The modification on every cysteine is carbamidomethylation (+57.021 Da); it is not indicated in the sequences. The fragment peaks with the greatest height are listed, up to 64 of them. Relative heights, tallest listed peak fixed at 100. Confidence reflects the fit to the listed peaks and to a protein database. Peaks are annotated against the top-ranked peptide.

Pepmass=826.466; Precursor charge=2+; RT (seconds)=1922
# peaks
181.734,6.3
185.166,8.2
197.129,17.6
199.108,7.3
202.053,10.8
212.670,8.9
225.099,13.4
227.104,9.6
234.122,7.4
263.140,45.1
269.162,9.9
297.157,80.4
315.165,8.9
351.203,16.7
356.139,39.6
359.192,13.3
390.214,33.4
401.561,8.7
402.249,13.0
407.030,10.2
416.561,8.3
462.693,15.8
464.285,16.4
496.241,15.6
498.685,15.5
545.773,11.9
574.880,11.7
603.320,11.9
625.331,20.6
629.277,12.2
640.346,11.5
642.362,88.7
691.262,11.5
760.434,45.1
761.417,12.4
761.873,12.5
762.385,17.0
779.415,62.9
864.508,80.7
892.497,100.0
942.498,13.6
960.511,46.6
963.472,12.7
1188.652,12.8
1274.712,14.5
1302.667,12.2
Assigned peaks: 351.203 y3 +GFK, 464.285 y4 +I, 760.434 y7 +PAQ, 642.362 b6, 779.415 b7 +H, 390.214 b7^2, 892.497 b8 +I, 1188.652 b11 +PAQ, 625.331 b6-NH3, 761.417 b7-H2O, 762.385 b7-NH3, 864.508 a8, 297.157 int. PAQ
Top hit: RGTVIDHIPAQIGFK (0.90)
Mods: none; Formula: C75H122N22O20; Monoisotopic mass: 1650.9206 Da; Explained intensity: 55%; Bonds covered: 5 of 14; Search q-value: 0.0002; Measured neutral mass: 1650.917 Da; Stretches of unproven order: R1-D6, P9-Q11, G13-K15

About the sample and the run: Urea denaturation, TCEP reduction, chloroacetamide alkylation, LysC and trypsin digestion, C18 stage-tip desalting; nanoLC (C18, 120 min gradient) on Q Exactive, DDA, HCD. Conditions of this sample: organism: Escherichia coli prey with Bdellovibrio bacteriovorus predator; strain: B. bacteriovorus HD100 Δbd0875 on E. coli S17-1; material: empty bdelloplasts enriched by Percoll gradient; genotype: predator deletion of bd0875 (MIDAS adhesin). Proteolytic enzyme: trypsin. Which instrument and fragmentation? Q Exactive and HCD.